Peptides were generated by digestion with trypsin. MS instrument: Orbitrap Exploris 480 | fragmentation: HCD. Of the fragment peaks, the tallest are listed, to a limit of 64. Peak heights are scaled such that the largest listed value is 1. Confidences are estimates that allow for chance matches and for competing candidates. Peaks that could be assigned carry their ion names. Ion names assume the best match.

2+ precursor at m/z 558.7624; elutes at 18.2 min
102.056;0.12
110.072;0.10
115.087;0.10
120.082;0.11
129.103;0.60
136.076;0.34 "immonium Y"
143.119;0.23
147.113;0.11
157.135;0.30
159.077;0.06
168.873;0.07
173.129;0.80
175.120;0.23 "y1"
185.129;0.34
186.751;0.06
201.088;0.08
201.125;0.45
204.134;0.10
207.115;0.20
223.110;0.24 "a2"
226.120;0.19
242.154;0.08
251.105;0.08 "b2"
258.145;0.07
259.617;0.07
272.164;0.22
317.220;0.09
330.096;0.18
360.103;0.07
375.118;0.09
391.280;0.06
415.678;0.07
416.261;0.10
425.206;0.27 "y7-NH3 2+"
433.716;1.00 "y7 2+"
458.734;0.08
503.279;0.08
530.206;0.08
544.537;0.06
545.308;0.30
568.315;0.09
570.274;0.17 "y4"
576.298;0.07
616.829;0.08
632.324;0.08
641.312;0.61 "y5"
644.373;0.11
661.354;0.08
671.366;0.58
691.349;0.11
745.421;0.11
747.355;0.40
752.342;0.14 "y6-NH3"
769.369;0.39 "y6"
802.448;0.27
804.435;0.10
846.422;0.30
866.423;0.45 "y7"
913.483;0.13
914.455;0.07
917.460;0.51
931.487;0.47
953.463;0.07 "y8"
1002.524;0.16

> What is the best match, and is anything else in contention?
1. YSPQAMTYR	very strong, 99%
Probably mixed in: LAEGTVELQR/2 at m/z 558.31, with 185.129 (b2), 416.261 (y3), 545.308 (y4), 644.373 (y5), 745.421 (y6), 802.448 (y7), 931.487 (y8), 1002.524 (y9)